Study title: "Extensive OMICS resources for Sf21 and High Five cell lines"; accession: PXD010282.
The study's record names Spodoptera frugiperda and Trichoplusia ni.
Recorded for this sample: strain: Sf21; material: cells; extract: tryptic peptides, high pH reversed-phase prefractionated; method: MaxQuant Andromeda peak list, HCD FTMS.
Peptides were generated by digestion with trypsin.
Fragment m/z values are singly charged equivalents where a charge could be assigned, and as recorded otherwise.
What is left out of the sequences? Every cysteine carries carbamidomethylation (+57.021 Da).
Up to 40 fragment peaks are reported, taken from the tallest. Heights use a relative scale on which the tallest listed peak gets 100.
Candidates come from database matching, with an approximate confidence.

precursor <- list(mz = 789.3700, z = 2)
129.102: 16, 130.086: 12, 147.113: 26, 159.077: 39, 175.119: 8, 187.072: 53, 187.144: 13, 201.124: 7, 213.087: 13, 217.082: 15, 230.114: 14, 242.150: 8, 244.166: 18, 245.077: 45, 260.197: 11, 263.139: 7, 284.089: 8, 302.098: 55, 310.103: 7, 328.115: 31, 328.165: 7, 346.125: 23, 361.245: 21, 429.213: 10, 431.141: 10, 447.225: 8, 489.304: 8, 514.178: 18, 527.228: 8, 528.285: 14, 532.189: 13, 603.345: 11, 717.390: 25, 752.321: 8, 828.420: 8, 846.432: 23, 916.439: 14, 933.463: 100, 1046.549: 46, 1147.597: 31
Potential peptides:
1. DADETLSENNQTLK - near certain
Calculated mass: 1576.7217 Da
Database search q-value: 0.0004
Protein: non-specific serine/threonine protein kinase (LOC118276215, A0A9R0EDH6)
Residues: 687-700
Taxon: Spodoptera frugiperda
Precursor neutral mass: 1576.725 Da
Labelled peaks: 129.102 -> y1-H2O+, 130.086 -> y1-NH3+, 147.113 -> y1+, 159.077 -> a2+, 187.072 -> b2+, 201.124 -> internal LS, 217.082 -> internal SE, 230.114 -> internal QT, 245.077 -> internal DE, 260.197 -> y2+, 284.089 -> b3-H2O+, 302.098 -> b3+, 328.115 -> internal DET-H2O, 346.125 -> internal DET, 361.245 -> y3+, 431.141 -> b4+, 489.304 -> y4+, 514.178 -> b5-H2O+, 532.189 -> b5+, 603.345 -> y5+, 717.390 -> y6+, 828.420 -> y7-H2O+, 846.432 -> y7+, 916.439 -> y8-NH3+, 933.463 -> y8+, 1046.549 -> y9+, 1147.597 -> y10+